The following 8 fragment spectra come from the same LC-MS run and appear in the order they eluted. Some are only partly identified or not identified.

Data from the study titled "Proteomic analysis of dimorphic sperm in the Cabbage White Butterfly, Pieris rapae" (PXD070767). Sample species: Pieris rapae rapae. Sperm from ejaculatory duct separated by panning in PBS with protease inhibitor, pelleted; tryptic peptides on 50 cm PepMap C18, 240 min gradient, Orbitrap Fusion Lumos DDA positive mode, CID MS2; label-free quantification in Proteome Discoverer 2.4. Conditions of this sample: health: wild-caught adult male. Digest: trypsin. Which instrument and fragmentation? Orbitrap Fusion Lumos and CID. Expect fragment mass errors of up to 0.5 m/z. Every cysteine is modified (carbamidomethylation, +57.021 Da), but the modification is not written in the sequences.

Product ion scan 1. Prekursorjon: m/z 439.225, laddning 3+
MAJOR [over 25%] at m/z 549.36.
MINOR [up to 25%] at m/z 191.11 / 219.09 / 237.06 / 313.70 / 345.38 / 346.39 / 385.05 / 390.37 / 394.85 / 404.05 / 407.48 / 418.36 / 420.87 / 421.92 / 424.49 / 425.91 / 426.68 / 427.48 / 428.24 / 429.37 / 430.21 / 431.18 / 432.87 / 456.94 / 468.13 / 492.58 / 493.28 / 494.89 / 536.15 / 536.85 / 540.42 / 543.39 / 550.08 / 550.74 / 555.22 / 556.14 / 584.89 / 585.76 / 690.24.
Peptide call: FALDQDASLHAK, probability 99%
Mods: none; Formula: C58H90N16O19; Intensity explained: 58%; Residues whose order the peaks leave open: D4-D6, L9-H10, A11-K12
Interpreted peaks: y(4) = 468.13, y(5) = 555.22, y(6)(2+) = 313.70, y(9)(2+) = 492.58, y(10)(2+) = 549.36, y(11)(2+) = 584.89, y(11)(3+) = 390.37, b(2) = 219.09, b(6) = 690.24, b(10)(2+) = 550.08, a(2) = 191.11

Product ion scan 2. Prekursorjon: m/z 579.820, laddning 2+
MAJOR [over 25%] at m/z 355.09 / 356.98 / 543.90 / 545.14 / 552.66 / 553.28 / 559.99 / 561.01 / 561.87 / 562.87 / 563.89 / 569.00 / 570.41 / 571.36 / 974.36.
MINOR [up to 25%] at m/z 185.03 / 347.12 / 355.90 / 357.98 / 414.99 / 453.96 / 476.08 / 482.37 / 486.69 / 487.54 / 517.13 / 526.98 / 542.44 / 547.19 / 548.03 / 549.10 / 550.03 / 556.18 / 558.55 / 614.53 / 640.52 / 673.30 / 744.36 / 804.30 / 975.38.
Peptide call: LADDANLVLSK, probability 90%
Mods: none; Formula: C50H87N13O18; Intensity explained: 19%; Residues whose order the peaks leave open: L1-A2, N6-V8, L9-K11
Interpreted peaks: y(3) = 347.12, y(6) = 673.30, y(7) = 744.36, y(9) = 974.36, b(2) = 185.03, b(4) = 414.99, p-H2O(2+) = 570.41, y(9) 13C = 975.38

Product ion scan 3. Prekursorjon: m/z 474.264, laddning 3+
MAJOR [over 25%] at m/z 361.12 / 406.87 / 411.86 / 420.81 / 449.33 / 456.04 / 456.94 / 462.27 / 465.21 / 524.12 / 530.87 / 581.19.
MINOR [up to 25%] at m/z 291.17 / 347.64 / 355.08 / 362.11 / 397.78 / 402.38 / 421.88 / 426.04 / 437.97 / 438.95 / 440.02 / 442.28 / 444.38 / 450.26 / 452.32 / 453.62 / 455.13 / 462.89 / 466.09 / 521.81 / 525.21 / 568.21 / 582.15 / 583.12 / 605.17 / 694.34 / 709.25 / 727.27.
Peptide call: KLTIPSSLGYGER, probability 90%
Mods: none; Formula: C63H105N17O20; Intensity explained: 45%; Residues whose order the peaks leave open: K1-S7, G11-R13
Interpreted peaks: y(3) = 361.12, y(4) = 524.12, y(5) = 581.19, y(5)(2+) = 291.17, y(6) = 694.34, y(6)(2+) = 347.64, b(7) = 727.27, b(8)(2+) = 420.81, b(9)(2+) = 449.33, b(10)(2+) = 530.87, b(7)-H2O(2+) = 355.08, b(10)-H2O(2+) = 521.81, y(3) 13C = 362.11, y(4) 13C = 525.21, y(5) 13C = 582.15

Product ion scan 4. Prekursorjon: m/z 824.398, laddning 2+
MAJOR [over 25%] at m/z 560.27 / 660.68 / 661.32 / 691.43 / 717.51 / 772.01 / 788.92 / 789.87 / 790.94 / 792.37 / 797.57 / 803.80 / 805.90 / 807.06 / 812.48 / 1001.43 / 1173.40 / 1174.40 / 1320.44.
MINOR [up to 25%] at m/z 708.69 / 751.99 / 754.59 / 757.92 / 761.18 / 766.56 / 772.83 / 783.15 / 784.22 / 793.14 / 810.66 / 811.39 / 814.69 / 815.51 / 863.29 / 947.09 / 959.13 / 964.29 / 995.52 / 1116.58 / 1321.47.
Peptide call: VDIFGDYYDDKVAK, probability 99%
Mods: none; Formula: C76H110N16O25; Intensity explained: 34%; Residues whose order the peaks leave open: V1-D2, Y7-D9, D10-K14
Interpreted peaks: y(5) = 560.27, y(8) = 1001.43, y(9) = 1116.58, y(10) = 1173.40, y(11) = 1320.44, y(11)(2+) = 660.68, y(12)(2+) = 717.51, y(10) 13C = 1174.40, y(11) 13C = 1321.47

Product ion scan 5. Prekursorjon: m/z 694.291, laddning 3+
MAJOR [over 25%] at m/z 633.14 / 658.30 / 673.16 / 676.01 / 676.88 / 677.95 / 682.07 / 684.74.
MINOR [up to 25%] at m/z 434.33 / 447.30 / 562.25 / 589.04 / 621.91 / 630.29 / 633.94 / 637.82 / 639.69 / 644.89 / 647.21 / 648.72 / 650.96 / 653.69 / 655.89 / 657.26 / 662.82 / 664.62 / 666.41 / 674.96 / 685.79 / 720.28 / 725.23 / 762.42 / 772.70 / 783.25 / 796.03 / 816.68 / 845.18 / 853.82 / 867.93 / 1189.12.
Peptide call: EYDEFIDEFMEACVQR, probability 90%
Mods: only the fixed ones; Formula: C90H129N21O32S2; Intensity explained: 15%; Residues whose order the peaks leave open: E1-E4, F5-F9, C13-R16
Interpreted peaks: y(4) = 562.25, y(5) = 633.14, y(6) = 762.42, y(7)(2+) = 447.30, y(12)(2+) = 772.70, b(11)(2+) = 725.23, y(5) 13C = 633.94

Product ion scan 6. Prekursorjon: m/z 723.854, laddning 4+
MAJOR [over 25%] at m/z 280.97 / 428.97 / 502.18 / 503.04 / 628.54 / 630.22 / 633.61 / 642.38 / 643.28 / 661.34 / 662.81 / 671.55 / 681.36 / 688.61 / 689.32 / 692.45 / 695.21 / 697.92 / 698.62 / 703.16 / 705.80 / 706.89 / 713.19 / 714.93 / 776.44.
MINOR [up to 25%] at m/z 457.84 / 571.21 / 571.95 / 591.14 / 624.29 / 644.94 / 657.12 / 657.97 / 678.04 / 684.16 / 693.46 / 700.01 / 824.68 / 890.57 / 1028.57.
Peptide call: ADAEALAAAGEGQWGTDESVFNSILITR, probability 60%
Interpreted peaks: y(4) = 502.18, y(14)(2+) = 776.44, b(6) = 571.21, b(7) = 642.38, b(8) = 713.19, b(14)(2+) = 671.55, b(15)(2+) = 700.01, b(7)-H2O = 624.29, b(8)-H2O = 695.21

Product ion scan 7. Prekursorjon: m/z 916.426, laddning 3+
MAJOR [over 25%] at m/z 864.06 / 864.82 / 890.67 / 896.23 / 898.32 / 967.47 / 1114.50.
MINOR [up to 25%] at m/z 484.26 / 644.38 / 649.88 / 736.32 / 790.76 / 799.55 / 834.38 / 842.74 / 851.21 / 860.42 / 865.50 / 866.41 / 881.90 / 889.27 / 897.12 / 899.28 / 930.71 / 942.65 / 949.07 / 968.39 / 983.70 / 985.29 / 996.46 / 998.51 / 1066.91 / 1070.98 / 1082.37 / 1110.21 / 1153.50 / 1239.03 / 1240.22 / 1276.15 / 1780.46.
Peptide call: (+42.01)-ASCCACTNAAGGSTANALPLICLVPR, probability 60%
Interpreted peaks: y(4) = 484.26, y(5) = 644.38, y(8) = 967.47, y(20)(2+) = 998.51, y(22)(2+) = 1114.50, b(17)(2+) = 834.38, b(18) = 1780.46, b(24)(2+) = 1239.03, b(18)-H2O(2+) or y(18)-H2O(2+) = 881.90, b(18)(2+) or y(18)(2+) = 890.67, y(8) 13C = 968.39

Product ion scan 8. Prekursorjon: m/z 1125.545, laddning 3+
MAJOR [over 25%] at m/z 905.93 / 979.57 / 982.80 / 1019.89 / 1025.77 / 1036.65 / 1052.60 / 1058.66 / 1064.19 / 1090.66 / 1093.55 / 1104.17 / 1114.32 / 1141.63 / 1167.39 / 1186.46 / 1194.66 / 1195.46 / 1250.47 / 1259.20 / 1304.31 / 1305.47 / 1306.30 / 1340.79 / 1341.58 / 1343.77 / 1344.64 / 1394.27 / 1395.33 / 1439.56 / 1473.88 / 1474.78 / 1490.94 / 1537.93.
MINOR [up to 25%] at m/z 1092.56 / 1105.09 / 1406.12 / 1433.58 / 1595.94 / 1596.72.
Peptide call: LADQCTGLQGFLIFHSFGGGTGSGFASLLMER, probability 90%
Mods: only the fixed ones; Formula: C150H228N40O45S2; Intensity explained: 33%; Residues whose order the peaks leave open: L1-A2, D3-C5, G7-Q9, G10-I13, H15-F17, G20-T21, G22-R32
Interpreted peaks: y(11) = 1167.39, y(15) = 1439.56, y(18)(2+) = 905.93, y(19)(2+) = 979.57, y(23)(2+) = 1194.66, y(26)(2+) = 1343.77, y(27)(2+) = 1394.27, y(30)(2+) = 1595.94, b(19)(2+) = 1025.77, y(10)-NH3 = 1093.55, y(21)(2+) or y(10)-H2O = 1092.56